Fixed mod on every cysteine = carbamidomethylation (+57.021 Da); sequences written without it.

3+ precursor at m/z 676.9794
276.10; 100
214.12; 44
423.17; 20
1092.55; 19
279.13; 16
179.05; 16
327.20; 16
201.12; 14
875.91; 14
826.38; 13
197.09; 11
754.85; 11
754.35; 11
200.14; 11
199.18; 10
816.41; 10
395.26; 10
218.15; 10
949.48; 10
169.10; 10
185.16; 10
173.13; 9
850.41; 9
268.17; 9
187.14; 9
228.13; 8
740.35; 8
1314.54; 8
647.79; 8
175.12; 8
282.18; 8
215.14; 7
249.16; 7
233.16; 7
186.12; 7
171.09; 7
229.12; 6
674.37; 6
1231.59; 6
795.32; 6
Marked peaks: y1 at 179.05; y2 at 276.10; y3 at 423.17; y14^2+ at 795.32; b2 at 214.12; b3 at 327.20; b14^2+ at 754.35; b2-NH3 at 197.09; a2 at 186.12; int(NL-CO) at 200.14; int(NL) at 228.13; b14^2+ M+1 at 754.85
Sequence: VNLIGEHTDYNGGHVFPC (confidence 0.90)
Modified residues: only the fixed ones; Formula: C89H129N25O28S; Calculated mass: 2027.9160 Da; Matched intensity: 49%; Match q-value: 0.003; Neutral mass: 2027.916 Da; Specificity: one end was not made by the enzyme

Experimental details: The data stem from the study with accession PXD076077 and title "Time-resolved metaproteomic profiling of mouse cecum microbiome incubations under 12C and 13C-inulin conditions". The protease used was trypsin. Fragmentation: HCD; instrument: Orbitrap Fusion.